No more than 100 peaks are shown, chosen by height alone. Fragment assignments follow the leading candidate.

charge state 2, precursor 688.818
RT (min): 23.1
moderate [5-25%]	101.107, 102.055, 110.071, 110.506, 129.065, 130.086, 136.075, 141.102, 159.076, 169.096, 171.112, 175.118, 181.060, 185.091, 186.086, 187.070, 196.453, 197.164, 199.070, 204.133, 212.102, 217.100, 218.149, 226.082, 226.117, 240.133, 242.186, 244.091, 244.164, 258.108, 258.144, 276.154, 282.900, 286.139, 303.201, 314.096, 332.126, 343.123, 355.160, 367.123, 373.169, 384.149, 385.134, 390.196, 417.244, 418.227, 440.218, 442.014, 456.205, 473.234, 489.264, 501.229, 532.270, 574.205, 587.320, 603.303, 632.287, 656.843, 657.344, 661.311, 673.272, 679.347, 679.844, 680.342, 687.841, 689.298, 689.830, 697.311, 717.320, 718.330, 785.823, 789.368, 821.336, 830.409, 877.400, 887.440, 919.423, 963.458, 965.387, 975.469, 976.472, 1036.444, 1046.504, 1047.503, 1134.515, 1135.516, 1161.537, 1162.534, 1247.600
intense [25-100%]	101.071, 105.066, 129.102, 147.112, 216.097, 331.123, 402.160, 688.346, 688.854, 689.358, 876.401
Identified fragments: 147.112 -> y1 +K, 204.133 -> y2 +G, 303.201 -> y3 +V, 418.227 -> y4 +D, 489.264 -> y5 +A, 603.303 -> y6 +N, 789.368 -> y8 +AD, 876.401 -> y9 +S, 975.469 -> y10 +V, 1046.504 -> y11 +A, 1161.537 -> y12 +D, 216.097 -> b2 +SQ, 331.123 -> b3 +D, 402.160 -> b4 +A, 501.229 -> b5 +V, 129.102 -> y1-H2O, 130.086 -> y1-NH3, 199.070 -> b2-NH3, 314.096 -> b3-NH3, 384.149 -> b4-H2O, 385.134 -> b4-NH3, 473.234 -> a5, 240.133 -> internal-AVS-H2O, 258.144 -> internal-AVS, 286.139 -> internal-DAV, 373.169 -> internal-DAVS, 101.071 -> imm(Q), 101.107 -> imm(K), 217.100 -> b2+i, 332.126 -> b3+i, 877.400 -> y9+i, 976.472 -> y10+i, 1047.503 -> y11+i, 1162.534 -> y12+i
Sequence: SQDAVSADNADVGK
Certainty: 99%
Not ruled out: none
PTMs: none | Formula: C54H89N17O25 | Intensity explained: 47% | Protein match: AT-rich interactive domain-containing protein 4B (ARID4B, A0A671VKB8) | Protein positions: 735-748 | Taxon: Sparus aurata | Residues whose order the peaks leave open: S1-Q2, A7-D8

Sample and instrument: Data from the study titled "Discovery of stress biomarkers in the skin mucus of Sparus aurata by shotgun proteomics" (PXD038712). The sample was taken from Sparus aurata. Recorded for this sample: material: skin mucus; treatment: hypoxia. Proteolysis was carried out with trypsin. Recorded on Q Exactive.